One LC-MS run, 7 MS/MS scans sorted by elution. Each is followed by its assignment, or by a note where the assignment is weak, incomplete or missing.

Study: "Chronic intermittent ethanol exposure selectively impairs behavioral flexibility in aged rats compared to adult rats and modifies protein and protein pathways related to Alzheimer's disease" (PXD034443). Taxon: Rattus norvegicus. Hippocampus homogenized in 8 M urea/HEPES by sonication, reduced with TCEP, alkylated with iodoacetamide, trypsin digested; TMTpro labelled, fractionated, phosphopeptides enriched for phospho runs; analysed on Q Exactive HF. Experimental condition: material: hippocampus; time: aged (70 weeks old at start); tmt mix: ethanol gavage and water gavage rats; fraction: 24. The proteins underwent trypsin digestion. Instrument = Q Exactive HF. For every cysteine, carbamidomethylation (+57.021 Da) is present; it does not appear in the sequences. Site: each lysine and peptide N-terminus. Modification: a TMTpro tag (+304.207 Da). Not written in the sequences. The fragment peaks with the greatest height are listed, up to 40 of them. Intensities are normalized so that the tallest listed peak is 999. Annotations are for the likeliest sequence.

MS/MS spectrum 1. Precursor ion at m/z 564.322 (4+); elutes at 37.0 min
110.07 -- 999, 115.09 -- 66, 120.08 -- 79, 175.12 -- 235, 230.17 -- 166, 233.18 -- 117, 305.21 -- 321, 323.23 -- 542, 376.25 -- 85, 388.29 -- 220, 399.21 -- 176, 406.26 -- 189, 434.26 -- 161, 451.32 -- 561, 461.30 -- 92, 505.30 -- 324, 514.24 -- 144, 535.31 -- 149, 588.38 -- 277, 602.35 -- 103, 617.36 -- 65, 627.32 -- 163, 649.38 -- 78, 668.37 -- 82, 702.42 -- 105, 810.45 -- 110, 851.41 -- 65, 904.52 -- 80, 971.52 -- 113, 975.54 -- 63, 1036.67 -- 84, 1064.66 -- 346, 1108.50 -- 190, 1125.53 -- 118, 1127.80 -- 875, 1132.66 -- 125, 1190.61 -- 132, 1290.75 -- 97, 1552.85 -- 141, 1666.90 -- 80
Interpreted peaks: imm(H) (110.07) | imm(F) (120.08) | cleaved tag (305.21) | a1 (406.26) | b1 (434.26) | y1 (451.32) | b2 (535.31) | y2 (588.38) | y3 (702.42) | a4 (1036.67) | b4 (1064.66) | y7 (1190.61) | b6 (1290.75) | b8 (1552.85) | b9 (1666.90)
Best candidate: ETPKPEFN[Deamidated]NHK (confidence 95%)
Cleavages seen: 7 of 10
From protein: Ryanodine receptor 2 (Ryr2, B0LPN4)
Organism: Rattus norvegicus

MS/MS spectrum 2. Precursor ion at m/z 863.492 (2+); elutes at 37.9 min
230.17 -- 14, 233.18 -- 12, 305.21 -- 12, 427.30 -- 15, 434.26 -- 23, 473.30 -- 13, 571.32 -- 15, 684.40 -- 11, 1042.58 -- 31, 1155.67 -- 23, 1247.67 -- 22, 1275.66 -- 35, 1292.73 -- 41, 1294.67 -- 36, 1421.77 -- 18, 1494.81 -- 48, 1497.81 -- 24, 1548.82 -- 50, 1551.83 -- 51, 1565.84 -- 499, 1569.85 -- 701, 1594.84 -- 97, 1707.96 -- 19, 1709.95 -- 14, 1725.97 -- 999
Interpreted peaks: cleaved tag (305.21) | b1 (434.26) | b2 (571.32) | b3 (684.40) | y6 (1042.58) | y7 (1155.67) | a8 (1247.67) | b8 (1275.66) | y8 (1292.73) | precursor (1725.97)
Best candidate: EHLAQLQEK plus a sodium ion in place of a proton (+21.982 Da), site not determined (confidence 40%); or anything else (confidence 60%)

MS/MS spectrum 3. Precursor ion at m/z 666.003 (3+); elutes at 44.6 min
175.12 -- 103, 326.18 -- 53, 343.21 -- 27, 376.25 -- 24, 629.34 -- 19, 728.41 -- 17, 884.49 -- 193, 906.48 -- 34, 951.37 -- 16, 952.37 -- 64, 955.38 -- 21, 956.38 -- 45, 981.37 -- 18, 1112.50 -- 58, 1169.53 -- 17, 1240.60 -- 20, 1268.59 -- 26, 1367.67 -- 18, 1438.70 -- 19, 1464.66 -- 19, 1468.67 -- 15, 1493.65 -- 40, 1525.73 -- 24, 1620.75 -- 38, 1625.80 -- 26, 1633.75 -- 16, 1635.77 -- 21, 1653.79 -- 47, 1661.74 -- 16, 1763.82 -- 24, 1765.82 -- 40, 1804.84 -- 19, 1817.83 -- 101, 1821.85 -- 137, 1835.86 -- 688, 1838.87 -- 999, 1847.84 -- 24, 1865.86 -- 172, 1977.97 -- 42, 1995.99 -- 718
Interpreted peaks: y1 (175.12) | y3-NH3 (326.18) | y3 (343.21) | b1 (376.25) | y6 (629.34) | y7 (728.41) | y9 (884.49) | b7 (1112.50) | b8 (1169.53) | a9 (1240.60) | b9 (1268.59) | b10 (1367.67) | b11 (1438.70) | b12 (1525.73) | y15 (1620.75) | a13 (1625.80) | b13-H2O (1635.77) | b13 (1653.79) | precursor (1995.99)
Best candidate: AWGNNQDGVVASQPAR + a sodium ion in place of a proton (+21.982 Da) (site open) (confidence 90%)
From protein: Synaptosomal-associated protein 25 (Snap25, P60881)
Organism: Rattus norvegicus

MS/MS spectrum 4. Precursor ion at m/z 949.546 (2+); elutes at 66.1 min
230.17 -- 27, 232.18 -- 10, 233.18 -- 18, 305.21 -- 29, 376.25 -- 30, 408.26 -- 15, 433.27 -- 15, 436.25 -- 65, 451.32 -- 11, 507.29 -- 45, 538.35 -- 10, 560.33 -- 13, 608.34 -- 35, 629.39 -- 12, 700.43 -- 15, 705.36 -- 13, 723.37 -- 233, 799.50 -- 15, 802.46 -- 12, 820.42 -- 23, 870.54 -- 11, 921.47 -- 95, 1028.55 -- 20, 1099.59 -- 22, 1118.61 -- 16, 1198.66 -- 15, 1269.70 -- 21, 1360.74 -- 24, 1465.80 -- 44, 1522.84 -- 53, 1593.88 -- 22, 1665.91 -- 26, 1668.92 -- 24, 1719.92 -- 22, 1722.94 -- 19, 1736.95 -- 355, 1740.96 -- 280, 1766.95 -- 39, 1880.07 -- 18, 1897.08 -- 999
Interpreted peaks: cleaved tag (305.21) | b1 (376.25) | b2 (433.27) | y1 (451.32) | y2 (538.35) | b4 (629.39) | b5 (700.43) | b6 (799.50) | b7 (870.54) | y6 (1028.55) | y7 (1099.59) | b9 (1118.61) | y8 (1198.66) | y9 (1269.70) | b11 (1360.74) | y12 (1522.84)
Best candidate: AGPVAVAPELESK and a sodium ion in place of a proton (+21.982 Da), position not fixed by the fragments (confidence 40%); or anything else (confidence 60%)

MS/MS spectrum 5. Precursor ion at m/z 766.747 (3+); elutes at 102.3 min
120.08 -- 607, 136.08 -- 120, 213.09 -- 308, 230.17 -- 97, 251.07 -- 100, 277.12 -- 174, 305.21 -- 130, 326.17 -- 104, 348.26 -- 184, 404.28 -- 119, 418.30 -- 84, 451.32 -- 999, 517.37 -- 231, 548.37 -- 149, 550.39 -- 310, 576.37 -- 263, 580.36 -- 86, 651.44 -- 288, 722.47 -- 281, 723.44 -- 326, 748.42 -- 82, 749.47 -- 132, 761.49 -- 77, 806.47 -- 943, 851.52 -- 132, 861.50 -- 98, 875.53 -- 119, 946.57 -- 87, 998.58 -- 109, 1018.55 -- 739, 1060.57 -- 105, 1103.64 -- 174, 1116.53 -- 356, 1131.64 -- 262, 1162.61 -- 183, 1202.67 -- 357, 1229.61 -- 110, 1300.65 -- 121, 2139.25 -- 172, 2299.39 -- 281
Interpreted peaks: imm(F) (120.08) | int(PD) (213.09) | int(FE) (277.12) | cleaved tag (305.21) | int(PDL) (326.17) | y1 (451.32) | a3 (548.37) | y2 (550.39) | b3 (576.37) | y3 (651.44) | y4 (722.47) | b4 (723.44) | b5-H3PO4 (806.47) | y5 (851.52) | y6 (998.58) | b7-H3PO4 (1018.55) | b7 (1116.53) | b8-H3PO4 (1131.64) | b9-H3PO4 (1202.67) | b8 (1229.61) | b9 (1300.65)
Best candidate: TGLFT[Phospho]PDLAFEATVK (confidence 99%)
Cleavages seen: 10 of 14

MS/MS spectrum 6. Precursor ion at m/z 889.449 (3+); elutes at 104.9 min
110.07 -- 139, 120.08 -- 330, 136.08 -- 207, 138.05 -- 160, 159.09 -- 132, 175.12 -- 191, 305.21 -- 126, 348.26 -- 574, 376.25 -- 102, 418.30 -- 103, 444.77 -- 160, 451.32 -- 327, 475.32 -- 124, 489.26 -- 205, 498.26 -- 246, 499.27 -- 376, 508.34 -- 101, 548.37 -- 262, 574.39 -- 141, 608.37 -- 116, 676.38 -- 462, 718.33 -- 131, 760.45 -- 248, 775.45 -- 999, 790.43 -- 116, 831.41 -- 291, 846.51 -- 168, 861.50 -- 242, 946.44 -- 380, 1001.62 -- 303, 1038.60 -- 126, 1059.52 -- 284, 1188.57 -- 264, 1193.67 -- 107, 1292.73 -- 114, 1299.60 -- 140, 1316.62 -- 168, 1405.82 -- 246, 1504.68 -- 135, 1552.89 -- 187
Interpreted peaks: imm(W) (159.09) | y1 (175.12) | cleaved tag (305.21) | y3 (489.26) | b3 (676.38) | y5 (718.33) | b4 (775.45) | y6 (831.41) | y7 (946.44) | b6 (1001.62) | y8 (1059.52) | y9 (1188.57) | y10-NH3 (1299.60) | y10 (1316.62) | y12 (1504.68)
Best candidate: ELEVLLCGMQEIDLNDWQR via the M+1 peak (confidence 98%)
Cleavages seen: 12 of 18
From protein: E3 ubiquitin-protein ligase (Itch, A0A0G2K9T1)
Organism: Rattus norvegicus

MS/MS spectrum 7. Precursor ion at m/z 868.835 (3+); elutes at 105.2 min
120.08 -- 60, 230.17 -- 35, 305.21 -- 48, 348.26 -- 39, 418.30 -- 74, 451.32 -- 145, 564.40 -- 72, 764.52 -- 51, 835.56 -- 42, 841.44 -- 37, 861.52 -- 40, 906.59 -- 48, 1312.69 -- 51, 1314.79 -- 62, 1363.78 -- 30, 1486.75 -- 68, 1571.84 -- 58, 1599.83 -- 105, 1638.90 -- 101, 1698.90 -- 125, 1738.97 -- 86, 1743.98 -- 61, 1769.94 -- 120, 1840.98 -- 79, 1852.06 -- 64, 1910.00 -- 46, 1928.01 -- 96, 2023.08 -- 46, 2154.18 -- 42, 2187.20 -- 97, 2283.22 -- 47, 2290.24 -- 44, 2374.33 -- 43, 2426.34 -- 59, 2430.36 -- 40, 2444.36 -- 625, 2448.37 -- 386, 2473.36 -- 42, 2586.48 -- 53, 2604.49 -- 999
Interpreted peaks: cleaved tag (305.21) | b1 (418.30) | y1 (451.32) | y2 (564.40) | y4 (764.52) | y5 (835.56) | b5 (861.52) | y6 (906.59) | b10 (1312.69) | b12 (1486.75) | a13 (1571.84) | b13 (1599.83) | b14 (1698.90) | y15 (1743.98) | b15 (1769.94) | b16 (1840.98) | b17-H2O (1910.00) | b17 (1928.01) | b18-H2O (2023.08) | b19 (2154.18) | y19 (2187.20) | precursor (2604.49)
Best candidate: IGCLLSGGLDSSLVAASLLK with a sodium ion in place of a proton (+21.982 Da) (unlocalised) (confidence 90%)
From protein: Asparagine synthetase [glutamine-hydrolyzing] (Asns, P49088)
Organism: Rattus norvegicus